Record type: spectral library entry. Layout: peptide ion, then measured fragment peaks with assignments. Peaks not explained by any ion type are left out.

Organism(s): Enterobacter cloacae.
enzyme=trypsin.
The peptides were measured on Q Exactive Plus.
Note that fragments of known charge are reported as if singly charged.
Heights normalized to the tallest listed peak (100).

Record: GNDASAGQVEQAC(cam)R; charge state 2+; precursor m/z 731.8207
mass 101.072, I 3.3, annotation imm. Q; mass 155.044, I 2.5, annotation b2-NH3+; mass 159.077, I 3.3, annotation int AS; mass 172.072, I 15.3, annotation b2+; mass 175.119, I 18.5, annotation y1+; mass 186.087, I 3.9, annotation int GQ;
mass 187.073, I 2.2, annotation int DA; mass 230.078, I 5.0, annotation int ND; mass 230.114, I 2.2, annotation int ASA; mass 257.125, I 5.0, annotation int AGQ; mass 269.089, I 2.8, annotation b3-H2O+; mass 270.074, I 5.0, annotation b3-NH3+;
mass 287.100, I 38.2, annotation b3+; mass 330.143, I 5.2, annotation a4+; mass 335.150, I 5.5, annotation y2+; mass 341.110, I 10.2, annotation b4-NH3+; mass 344.156, I 3.8, annotation int SAGQ; mass 358.135, I 4.6, annotation b4+;
mass 406.189, I 9.5, annotation y3+; mass 427.161, I 3.8, annotation b5-H2O+; mass 428.142, I 5.1, annotation b5-NH3+; mass 445.169, I 5.9, annotation b5+; mass 488.212, I 4.0, annotation a6+; mass 499.180, I 5.9, annotation b6-NH3+;
mass 516.208, I 2.4, annotation b6+; mass 534.245, I 18.5, annotation y4+; mass 663.290, I 42.4, annotation y5+; mass 762.358, I 37.5, annotation y6+; mass 890.413, I 12.5, annotation y7+; mass 930.404, I 4.3, annotation y8-NH3+;
mass 947.441, I 100.0, annotation y8+; mass 1018.475, I 63.2, annotation y9+; mass 1105.504, I 71.9, annotation y10+; mass 1176.532, I 8.4, annotation y11+; mass 1291.561, I 2.3, annotation y12+
Probability: 0.98